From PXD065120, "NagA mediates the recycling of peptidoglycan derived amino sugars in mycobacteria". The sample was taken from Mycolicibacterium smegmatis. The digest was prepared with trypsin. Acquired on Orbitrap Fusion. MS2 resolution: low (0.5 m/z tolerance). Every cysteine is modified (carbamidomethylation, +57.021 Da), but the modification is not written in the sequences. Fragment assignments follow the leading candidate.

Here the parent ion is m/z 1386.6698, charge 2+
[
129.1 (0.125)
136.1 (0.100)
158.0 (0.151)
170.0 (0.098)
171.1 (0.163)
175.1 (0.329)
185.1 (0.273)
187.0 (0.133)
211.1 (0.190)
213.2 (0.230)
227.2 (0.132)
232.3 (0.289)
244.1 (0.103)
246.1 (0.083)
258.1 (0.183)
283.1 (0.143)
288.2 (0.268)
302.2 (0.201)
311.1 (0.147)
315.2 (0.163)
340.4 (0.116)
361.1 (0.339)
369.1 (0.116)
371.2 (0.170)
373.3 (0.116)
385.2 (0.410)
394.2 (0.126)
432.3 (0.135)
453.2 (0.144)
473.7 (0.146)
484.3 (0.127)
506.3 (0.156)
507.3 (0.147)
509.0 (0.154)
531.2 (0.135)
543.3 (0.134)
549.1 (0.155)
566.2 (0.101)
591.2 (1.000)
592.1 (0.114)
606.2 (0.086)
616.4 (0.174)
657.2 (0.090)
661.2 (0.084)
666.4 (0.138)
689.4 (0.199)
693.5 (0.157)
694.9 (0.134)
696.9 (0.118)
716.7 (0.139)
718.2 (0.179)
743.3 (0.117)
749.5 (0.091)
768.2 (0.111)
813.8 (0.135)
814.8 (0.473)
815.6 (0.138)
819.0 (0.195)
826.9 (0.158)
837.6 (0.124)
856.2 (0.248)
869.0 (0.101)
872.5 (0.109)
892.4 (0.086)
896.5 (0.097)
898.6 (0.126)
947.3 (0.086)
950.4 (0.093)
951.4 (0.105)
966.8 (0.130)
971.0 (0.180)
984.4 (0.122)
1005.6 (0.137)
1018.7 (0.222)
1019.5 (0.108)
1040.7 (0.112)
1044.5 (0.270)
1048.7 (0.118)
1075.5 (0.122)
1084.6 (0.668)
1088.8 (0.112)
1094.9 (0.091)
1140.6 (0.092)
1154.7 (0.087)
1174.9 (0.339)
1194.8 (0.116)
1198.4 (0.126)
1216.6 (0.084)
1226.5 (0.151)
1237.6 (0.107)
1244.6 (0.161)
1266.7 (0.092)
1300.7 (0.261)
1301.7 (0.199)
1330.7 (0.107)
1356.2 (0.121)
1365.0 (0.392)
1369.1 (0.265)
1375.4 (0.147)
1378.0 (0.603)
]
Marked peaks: 175.1 -> y(1) | 232.3 -> y(2) | 361.1 -> y(3) | 591.2 -> y(5) | 947.3 -> y(9) | 1044.5 -> y(10) | 1244.6 -> y(12) | 1194.8 -> y(22)++ | 385.2 -> b(3) | 872.5 -> b(7) | 1084.6 -> b(9) | 1300.7 -> b(11) | 814.8 -> b(14)++ | 1378.0 -> prec-H2O++ | 592.1 -> y(5) M+1 | 1301.7 -> b(11) M+1
Proposed sequence: LRDLSWTPDTDVEVTPVAADTEEGR
Conf.: very high
Lower-ranked matches: nothing close
PTMs: none
Precursor mass error: +0.0 ppm
Intensity explained: 31%
Taxon: Mycolicibacterium smegmatis